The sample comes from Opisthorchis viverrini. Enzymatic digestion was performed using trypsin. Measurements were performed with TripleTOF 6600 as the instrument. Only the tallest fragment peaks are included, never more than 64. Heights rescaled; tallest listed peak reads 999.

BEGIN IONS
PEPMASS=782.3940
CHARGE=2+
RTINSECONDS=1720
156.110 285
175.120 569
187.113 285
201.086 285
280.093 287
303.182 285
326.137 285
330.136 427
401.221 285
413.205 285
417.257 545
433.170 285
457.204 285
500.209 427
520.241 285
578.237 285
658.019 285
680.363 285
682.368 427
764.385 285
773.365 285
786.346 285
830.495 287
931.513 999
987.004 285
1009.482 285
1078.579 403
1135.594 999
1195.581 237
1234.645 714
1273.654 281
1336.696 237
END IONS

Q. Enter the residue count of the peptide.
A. Length: 13 residues.

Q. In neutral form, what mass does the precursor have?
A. 1562.773 Da, from (m/z − 1.00728) × 2.

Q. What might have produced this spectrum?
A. {"AEEVGFTNWINKR": "99%"}

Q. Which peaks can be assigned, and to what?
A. 175.120 [y1], 201.086 [b2], 330.136 [b3], 417.257 [y3], 682.368 [y11++], 931.513 [y7], 1078.579 [y8], 1135.594 [y9], 1234.645 [y10]

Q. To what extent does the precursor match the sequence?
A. The calculated value is m/z 782.3993, and the resulting error is -6.8 ppm.

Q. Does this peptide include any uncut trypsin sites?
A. Yes, 1; the enzyme did not cut after K12.

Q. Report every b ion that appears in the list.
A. b2 and b3.